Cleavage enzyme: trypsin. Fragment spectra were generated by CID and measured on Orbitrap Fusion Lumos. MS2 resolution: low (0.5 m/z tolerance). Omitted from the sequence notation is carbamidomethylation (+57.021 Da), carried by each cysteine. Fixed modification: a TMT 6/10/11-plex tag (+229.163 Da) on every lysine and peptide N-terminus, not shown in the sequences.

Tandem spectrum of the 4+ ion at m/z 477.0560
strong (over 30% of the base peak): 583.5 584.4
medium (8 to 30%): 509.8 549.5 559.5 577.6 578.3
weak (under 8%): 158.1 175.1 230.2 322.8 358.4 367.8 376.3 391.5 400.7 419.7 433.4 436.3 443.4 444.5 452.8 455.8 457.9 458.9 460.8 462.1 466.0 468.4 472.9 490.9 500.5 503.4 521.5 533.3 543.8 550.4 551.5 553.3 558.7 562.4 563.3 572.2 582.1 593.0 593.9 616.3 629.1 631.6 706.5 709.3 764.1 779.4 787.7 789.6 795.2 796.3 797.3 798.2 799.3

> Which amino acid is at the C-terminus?
Arginine, symbol R.

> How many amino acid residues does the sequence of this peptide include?
12 residues in total.

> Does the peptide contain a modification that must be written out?
No.

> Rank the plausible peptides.
GKVKVGVNGFGR [confident, 99%]

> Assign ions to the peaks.
mz,ion
436.3,y4
509.8,b9^3
577.6,b11^3
706.5,y7